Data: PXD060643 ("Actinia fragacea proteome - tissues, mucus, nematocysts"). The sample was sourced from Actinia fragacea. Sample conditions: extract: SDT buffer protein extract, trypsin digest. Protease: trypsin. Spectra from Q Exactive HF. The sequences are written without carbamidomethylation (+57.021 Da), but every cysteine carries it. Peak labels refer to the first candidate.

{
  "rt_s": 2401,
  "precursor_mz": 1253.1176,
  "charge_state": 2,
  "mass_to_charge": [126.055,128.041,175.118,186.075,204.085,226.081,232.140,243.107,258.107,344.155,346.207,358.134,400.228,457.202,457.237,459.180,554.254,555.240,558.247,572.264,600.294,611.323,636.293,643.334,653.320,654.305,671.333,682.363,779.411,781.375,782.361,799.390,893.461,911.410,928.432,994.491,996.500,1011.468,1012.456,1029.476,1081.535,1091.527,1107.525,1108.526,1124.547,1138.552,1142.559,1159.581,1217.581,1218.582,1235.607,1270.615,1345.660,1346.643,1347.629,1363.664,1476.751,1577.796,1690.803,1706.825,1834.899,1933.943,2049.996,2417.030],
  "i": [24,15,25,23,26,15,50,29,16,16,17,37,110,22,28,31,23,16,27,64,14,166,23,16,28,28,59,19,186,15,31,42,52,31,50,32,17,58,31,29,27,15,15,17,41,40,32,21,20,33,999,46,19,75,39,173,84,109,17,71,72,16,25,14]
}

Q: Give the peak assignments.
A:
175.12	y1
232.14	y2
400.23	y4
611.32	y6
682.36	y7
779.41	y8
893.46	y9
994.49	y10
1081.54	y11
1138.55	y12
1235.61	y13
1363.66	y14
1476.75	y15
1577.80	y16
1706.83	y17
1834.90	y18
1933.94	y19
457.24	b4
572.26	b5
671.33	b6
799.39	b7
928.43	b8
1029.48	b9
1142.56	b10
1270.62	b11
1217.58	y13-H2O
1218.58	y13-NH3
1345.66	y14-H2O
1346.64	y14-NH3
554.25	b5-H2O
555.24	b5-NH3
653.32	b6-H2O
654.31	b6-NH3
781.38	b7-H2O
782.36	b7-NH3
911.41	b8-NH3
1011.47	b9-H2O
1012.46	b9-NH3
1124.55	b10-H2O
643.33	a6
243.11	int NQ
258.11	int QE
344.16	int TNQ
358.13	int NQD
457.20	int NQDV
459.18	int TNQD

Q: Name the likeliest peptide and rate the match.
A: LTNQDVQETLQPGSTNPAPNPAGR, secure, 99%

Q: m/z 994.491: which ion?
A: m/z 994.491 = y10; the last 10 residues (TNPAPNPAGR), charge 1+.

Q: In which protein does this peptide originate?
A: Uncharacterized protein LOC116295612 (LOC116295612, A0A6P8I3E8, Actinia tenebrosa), residues 94 to 117.

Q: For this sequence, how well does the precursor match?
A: Since the calculated m/z is 1253.1200, the error works out to -2.0 ppm.

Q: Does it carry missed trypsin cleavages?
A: Missed sites: 0.